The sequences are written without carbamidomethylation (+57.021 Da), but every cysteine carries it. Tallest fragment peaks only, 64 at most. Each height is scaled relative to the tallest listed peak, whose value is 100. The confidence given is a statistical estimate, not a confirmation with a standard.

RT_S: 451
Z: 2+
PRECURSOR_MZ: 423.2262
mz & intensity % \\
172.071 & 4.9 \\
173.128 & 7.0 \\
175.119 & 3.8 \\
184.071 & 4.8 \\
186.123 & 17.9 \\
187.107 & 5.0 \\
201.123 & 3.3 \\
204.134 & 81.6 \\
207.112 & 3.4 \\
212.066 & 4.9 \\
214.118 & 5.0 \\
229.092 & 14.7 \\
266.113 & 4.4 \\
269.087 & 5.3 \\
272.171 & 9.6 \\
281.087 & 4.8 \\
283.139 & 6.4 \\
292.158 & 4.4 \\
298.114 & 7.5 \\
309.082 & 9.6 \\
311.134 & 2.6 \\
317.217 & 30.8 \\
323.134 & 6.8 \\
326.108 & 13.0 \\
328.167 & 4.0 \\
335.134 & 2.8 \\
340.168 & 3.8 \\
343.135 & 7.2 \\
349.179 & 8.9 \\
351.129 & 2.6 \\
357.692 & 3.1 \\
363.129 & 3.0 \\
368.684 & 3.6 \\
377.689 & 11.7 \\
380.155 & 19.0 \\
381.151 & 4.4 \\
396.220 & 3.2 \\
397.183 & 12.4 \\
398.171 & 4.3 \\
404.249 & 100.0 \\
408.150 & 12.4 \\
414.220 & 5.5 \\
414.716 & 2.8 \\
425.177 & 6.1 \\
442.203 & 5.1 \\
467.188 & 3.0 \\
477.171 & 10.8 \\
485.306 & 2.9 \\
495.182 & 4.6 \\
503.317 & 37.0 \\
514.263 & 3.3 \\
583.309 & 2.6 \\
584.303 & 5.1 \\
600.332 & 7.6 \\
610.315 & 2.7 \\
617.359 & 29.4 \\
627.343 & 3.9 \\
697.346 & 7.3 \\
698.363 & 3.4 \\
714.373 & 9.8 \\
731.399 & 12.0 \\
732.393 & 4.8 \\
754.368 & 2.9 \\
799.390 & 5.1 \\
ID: GGNNVSLGK
Confidence: almost certain, 99%
Mods: none
Formula: C34H60N12O13
Mass error: -2.9 ppm
Backbone bonds with an ion: 6 of 8
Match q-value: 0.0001
Observed mass: 844.438 Da
Assigned peaks: 204.134: y2, 317.217: y3, 404.249: y4, 503.317: y5, 617.359: y6, 731.399: y7, 229.092: b3, 343.135: b4, 442.203: b5, 186.123: y2-H2O, 187.107: y2-NH3, 485.306: y5-H2O, 600.332: y6-NH3, 714.373: y7-NH3, 357.692: y7-NH3 2+, 212.066: b3-NH3, 326.108: b4-NH3, 425.177: b5-NH3, 414.220: precursor-H2O 2+, 414.716: precursor-NH3 2+, 172.071: internal-GN, 173.128: internal-SL-CO, 201.123: internal-SL, 214.118: internal-NV

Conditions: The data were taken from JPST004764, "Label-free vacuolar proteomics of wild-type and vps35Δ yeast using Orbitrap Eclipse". Species of origin: Saccharomyces cerevisiae. The study asks which proteins, especially retromer cargoes, accumulate in the vacuole when the retromer subunit Vps35 is missing. Vacuoles were isolated from wild-type and vps35 deletion budding yeast grown to stationary phase and compared by label-free proteomics. The sample: strain: BY4741; material: isolated vacuoles; genotype: vps35 deletion; time: stationary phase. Enzyme used for proteolysis: trypsin. Spectra were recorded on Orbitrap Eclipse using HCD fragmentation.